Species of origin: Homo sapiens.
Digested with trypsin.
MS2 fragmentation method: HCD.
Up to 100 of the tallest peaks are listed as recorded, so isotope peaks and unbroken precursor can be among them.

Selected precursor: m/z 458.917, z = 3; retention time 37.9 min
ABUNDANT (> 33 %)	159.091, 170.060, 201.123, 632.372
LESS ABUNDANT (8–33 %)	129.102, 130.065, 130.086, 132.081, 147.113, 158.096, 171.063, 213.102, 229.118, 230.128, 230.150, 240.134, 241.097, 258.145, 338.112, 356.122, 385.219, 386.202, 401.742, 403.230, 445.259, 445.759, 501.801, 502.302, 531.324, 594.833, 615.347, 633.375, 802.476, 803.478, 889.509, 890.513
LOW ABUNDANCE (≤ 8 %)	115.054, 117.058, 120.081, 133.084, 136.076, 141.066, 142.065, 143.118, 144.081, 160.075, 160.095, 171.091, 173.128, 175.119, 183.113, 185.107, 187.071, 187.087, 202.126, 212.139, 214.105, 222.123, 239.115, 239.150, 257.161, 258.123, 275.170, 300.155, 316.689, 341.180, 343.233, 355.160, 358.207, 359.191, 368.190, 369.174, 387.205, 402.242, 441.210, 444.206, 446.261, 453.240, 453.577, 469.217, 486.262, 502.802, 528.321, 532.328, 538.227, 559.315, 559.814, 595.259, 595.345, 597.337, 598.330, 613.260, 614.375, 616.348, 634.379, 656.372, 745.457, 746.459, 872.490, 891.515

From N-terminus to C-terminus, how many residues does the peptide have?
12 residues in total.

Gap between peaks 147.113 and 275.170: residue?
A residue mass of 128.059, that of glutamine (Q), matches the observed gap of 128.057.

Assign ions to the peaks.
imm W = 159.091, y5 = 632.372, y1-H2O = 129.102, y8 = 889.509, y8^2 = 445.259, y7 = 802.476, y3-NH3 = 386.202, y5 isotope = 633.375, y3-H2O = 385.219, y4 = 531.324, y8^2 isotope = 445.759, a2 = 230.128, y8 isotope = 890.513, y2-NH3 = 258.145, y1 = 147.113, y9^2 = 501.801, y5-NH3 = 615.347, y7^2 = 401.742, y3 = 403.230, y7 isotope = 803.478, y11^2 = 594.833, y9^2 isotope = 502.302, y1-NH3 = 130.086, y2-H2O = 257.161, y10^2 = 559.315, imm W isotope = 160.095, y6 = 745.457, y5^2 = 316.689, y2 = 275.170, y10^2 isotope = 559.814, internal TKQ = 358.207, y5-NH3 isotope = 616.348, internal ADL = 300.155, y4 isotope = 532.328, y3-NH3 isotope = 387.205, y8^2 2nd isotope = 446.261, y5 2nd isotope = 634.379, y7^2 isotope = 402.242, y8 2nd isotope = 891.515, internal SGIT = 359.191, parent-NH3^3 = 453.240, b2 = 258.123, parent-NH3^3 isotope = 453.577, y9^2 2nd isotope = 502.802, y6 isotope = 746.459, internal ITK = 343.233, y8-NH3 = 872.490

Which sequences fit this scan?
WADLSGITKQQK [0.99]